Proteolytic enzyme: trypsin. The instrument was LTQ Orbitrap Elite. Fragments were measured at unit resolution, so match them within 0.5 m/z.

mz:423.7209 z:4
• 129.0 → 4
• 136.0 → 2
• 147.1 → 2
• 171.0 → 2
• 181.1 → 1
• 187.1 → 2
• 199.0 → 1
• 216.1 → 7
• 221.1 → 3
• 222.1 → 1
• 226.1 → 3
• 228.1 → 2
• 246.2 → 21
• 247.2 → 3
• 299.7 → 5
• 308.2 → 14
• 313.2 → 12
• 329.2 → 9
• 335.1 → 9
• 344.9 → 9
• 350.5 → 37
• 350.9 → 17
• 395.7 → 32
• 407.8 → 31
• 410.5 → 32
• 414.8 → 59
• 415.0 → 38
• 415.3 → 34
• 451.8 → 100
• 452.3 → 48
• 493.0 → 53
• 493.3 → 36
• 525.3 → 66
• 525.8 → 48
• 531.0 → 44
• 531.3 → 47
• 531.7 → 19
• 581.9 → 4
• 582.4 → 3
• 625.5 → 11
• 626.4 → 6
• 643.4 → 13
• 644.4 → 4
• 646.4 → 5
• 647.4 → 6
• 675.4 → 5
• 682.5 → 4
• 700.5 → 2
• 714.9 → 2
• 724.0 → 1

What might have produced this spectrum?
1. TNKGELM[Oxidation]SSKPQEVK (prob. 0.99)

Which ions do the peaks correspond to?
147.1 y1, 216.1 b2, 228.1 y2-18, 246.2 y2, 313.2 b6-18^2+, 350.5 y9^3+, 395.7 b7^2+, 451.8 y8^2+, 493.0 y13^3+, 525.3 y9^2+, 531.3 y14^3+, 581.9 y10^2+, 625.5 b6-18, 626.4 b6-18 iso1, 643.4 b6, 644.4 b6 iso1, 646.4 y11^2+

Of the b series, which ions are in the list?
b2, b6 and b7.